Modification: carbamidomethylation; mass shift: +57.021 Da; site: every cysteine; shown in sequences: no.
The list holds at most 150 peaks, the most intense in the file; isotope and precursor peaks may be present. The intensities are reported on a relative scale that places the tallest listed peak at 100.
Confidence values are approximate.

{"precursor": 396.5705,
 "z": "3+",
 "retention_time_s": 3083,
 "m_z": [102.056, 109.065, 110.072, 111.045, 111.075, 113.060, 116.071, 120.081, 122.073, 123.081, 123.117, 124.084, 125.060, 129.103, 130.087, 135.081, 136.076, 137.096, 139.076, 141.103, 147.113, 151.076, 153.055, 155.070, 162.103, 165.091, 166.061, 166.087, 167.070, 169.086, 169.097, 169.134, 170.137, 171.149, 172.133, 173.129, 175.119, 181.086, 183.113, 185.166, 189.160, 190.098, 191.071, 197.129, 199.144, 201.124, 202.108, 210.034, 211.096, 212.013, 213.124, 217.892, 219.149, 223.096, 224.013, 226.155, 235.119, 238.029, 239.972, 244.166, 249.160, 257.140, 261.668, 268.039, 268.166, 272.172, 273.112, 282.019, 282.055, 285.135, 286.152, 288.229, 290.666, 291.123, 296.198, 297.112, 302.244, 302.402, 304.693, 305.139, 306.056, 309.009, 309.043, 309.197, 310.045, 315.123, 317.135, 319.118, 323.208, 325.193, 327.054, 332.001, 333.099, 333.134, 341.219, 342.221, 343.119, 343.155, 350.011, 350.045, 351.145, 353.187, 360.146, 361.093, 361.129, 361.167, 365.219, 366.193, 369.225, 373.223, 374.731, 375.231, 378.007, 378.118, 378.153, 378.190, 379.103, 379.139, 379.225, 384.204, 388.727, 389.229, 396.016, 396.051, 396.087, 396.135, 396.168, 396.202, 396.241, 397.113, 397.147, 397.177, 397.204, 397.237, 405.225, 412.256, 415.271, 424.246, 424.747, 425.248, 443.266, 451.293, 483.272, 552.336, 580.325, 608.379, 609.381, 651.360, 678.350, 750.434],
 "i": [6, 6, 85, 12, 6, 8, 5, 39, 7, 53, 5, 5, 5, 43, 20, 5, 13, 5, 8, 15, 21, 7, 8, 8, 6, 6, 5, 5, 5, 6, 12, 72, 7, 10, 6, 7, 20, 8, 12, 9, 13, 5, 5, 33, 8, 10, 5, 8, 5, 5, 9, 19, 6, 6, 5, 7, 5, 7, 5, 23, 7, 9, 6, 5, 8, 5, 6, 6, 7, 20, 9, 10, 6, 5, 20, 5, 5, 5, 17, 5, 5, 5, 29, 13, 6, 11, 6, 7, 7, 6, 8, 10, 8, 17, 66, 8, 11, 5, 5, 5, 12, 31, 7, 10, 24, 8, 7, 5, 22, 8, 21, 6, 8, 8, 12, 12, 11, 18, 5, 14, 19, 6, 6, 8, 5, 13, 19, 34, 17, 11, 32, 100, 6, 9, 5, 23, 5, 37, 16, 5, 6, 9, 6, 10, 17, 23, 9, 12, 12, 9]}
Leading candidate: PVVFHPVAPPK, probability 99%
Mods: none
Calculated monoisotopic mass: 1186.6863 Da
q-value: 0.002
From protein: Intermembrane lipid transfer protein VPS13C (VPS13C, Q709C8)
Protein positions: 3219-3229
Cleavage: one end was not made by the enzyme
Ion assignments: 110.072 imm(H); 111.075 imm(H) isotope; 120.081 imm(F); 129.103 y(1)-18; 130.087 y(1)-17; 147.113 y(1); 169.134 a(2); 170.137 a(2) isotope; 197.129 b(2); 226.155 y(2)-18; 244.166 y(2); 268.166 int. PVA; 290.666 b(5)^2; 296.198 b(3); 304.693 y(6)^2; 323.208 y(3)-18; 341.219 y(3); 342.221 y(3) isotope; 365.219 int. PVAP; 373.223 y(7)^2; 384.204 int. VFH; 388.727 b(7)^2; 389.229 b(7)^2 isotope; 405.225 int. HPVA; 412.256 y(4); 415.271 a(4); 424.246 b(8)^2; 424.747 b(8)^2 isotope; 425.248 b(8)^2 2nd isotope; 443.266 b(4); 483.272 int. VVFH; 580.325 b(5); 608.379 y(6); 609.381 y(6) isotope

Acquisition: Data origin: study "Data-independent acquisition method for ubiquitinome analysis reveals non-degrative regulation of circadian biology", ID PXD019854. The sample originates from Homo sapiens. The digest was prepared with trypsin. Fragmentation by HCD; spectra measured on Q Exactive.